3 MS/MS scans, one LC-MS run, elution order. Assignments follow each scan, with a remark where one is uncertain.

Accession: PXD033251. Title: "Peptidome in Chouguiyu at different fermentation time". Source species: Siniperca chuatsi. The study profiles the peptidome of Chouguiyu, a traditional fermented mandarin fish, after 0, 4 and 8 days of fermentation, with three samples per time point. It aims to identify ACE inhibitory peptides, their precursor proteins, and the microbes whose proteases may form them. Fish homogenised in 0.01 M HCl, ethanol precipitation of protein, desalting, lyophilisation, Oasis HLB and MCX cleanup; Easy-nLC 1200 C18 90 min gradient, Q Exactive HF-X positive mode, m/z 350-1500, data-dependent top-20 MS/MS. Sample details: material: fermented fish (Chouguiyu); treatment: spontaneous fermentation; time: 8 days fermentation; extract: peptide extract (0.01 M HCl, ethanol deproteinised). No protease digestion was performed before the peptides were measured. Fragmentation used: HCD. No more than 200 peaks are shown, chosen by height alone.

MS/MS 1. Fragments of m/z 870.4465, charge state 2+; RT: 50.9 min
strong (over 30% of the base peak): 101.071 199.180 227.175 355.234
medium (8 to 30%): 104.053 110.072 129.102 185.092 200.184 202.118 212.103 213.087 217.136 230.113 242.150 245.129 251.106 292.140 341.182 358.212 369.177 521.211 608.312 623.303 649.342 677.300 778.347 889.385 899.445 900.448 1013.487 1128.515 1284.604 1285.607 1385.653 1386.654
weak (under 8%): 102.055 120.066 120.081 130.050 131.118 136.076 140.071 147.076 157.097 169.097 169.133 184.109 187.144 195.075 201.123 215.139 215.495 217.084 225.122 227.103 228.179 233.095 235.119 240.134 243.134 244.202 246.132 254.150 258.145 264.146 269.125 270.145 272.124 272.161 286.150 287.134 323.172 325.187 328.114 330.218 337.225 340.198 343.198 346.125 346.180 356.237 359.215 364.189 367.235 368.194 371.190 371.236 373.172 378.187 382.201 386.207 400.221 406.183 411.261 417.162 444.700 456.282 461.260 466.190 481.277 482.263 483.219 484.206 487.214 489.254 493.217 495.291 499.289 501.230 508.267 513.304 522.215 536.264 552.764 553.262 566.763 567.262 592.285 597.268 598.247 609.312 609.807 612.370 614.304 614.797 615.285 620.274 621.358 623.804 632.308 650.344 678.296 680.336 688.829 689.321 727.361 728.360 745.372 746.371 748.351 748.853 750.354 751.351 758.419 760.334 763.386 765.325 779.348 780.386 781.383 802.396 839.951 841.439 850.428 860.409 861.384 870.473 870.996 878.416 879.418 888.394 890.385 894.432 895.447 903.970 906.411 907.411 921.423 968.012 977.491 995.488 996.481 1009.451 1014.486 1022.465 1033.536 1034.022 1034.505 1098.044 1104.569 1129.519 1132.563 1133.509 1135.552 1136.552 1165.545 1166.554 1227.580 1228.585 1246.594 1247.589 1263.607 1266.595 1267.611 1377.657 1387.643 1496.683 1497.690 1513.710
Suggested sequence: none found

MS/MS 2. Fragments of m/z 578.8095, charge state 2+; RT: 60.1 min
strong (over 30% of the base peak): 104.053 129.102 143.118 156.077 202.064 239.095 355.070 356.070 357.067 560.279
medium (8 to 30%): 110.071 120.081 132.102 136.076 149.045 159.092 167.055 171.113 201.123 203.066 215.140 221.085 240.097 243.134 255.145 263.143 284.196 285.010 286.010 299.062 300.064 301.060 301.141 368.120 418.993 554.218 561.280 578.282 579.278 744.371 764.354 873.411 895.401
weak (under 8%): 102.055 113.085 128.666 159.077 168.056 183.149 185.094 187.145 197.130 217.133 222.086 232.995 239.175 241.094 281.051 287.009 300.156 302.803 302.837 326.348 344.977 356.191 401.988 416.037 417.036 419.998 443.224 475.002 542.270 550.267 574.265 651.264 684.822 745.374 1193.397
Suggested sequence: GIIEGLMSTVH
Posterior probability: 99%
What each peak is: 102.055 immonium E; 104.053 immonium M; 110.071 immonium H; 143.118 a2; 156.077 y1; 171.113 b2; 255.145 y2; 284.196 b3; 356.191 y3; 443.224 y4; 574.265 y5; 744.371 y7; 745.374 y7 isotope; 873.411 y8

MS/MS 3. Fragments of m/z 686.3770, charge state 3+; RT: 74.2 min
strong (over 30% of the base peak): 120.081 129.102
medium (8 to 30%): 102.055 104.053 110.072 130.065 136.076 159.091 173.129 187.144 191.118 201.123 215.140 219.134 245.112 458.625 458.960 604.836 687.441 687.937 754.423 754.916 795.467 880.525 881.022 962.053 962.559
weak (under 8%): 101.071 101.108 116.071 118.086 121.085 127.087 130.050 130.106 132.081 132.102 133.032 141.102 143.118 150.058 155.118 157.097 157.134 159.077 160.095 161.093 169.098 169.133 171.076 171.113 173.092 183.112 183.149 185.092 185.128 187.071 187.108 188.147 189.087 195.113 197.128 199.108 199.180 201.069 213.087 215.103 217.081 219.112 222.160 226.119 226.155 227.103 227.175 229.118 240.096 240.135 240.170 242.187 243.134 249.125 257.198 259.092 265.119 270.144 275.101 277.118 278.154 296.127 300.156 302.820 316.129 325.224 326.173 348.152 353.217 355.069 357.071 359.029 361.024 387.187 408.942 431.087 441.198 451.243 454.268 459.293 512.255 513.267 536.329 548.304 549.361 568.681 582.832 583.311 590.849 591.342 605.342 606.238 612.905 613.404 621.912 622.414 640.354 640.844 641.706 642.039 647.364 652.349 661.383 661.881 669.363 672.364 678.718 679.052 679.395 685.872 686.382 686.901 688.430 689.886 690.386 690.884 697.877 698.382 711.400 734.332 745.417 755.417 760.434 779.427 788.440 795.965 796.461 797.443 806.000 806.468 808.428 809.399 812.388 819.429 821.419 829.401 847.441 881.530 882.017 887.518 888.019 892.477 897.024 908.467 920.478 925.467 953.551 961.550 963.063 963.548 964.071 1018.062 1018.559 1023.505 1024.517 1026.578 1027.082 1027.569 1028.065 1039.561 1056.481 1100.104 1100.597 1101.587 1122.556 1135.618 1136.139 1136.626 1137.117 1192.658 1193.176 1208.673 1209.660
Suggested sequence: LAKVIHDNFGIIEGLMSTV
Posterior probability: 90%
What each peak is: 101.108 immonium K; 102.055 immonium E; 104.053 immonium M; 110.072 immonium H; 118.086 y1; 120.081 immonium F; 121.085 immonium F isotope; 157.134 a2; 185.128 b2; 201.123 y2-H2O; 219.134 y2; 548.304 b10²⁺; 604.836 b11²⁺; 605.342 b11²⁺ isotope; 661.383 b12²⁺; 661.881 b12²⁺ isotope; 745.417 b14-H2O²⁺; 754.423 b14²⁺; 760.434 b7-NH3; 1208.673 b11